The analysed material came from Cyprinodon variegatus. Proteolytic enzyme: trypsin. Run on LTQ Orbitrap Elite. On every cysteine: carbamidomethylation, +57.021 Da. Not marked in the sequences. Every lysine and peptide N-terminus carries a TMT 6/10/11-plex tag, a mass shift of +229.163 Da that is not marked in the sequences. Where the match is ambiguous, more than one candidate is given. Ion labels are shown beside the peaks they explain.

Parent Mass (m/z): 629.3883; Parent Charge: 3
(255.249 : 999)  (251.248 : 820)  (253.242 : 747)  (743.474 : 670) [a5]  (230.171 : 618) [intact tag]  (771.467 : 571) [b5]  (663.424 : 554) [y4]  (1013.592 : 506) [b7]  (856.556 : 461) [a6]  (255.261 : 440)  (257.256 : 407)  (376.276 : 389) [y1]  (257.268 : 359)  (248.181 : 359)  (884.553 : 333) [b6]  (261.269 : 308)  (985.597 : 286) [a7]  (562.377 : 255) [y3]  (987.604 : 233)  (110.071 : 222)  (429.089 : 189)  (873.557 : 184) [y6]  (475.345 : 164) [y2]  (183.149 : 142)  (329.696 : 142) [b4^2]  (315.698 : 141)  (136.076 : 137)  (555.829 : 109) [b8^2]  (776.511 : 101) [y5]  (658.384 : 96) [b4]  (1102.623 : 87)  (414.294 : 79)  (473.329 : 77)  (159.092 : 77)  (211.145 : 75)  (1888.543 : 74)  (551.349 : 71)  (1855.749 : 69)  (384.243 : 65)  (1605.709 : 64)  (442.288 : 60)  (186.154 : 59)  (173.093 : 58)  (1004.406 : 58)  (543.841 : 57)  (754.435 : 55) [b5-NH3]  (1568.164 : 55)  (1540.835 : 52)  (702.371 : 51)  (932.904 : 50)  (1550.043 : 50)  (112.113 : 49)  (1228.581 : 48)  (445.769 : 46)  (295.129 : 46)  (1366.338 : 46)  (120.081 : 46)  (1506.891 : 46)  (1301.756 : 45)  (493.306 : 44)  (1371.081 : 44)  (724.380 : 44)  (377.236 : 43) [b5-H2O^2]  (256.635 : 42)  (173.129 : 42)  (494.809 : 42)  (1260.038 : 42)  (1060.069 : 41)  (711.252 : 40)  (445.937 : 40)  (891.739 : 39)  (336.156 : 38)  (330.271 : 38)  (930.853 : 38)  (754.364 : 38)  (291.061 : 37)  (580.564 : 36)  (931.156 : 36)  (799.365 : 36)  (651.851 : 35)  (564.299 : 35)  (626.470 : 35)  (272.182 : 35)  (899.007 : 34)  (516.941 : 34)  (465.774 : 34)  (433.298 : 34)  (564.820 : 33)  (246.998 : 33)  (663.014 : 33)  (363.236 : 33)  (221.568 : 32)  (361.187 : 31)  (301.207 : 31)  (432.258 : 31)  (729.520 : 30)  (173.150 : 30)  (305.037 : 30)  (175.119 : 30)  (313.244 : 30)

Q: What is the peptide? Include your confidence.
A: RGQSLIEPLTSVK
Chance of being right: 0.99
Next best: n/a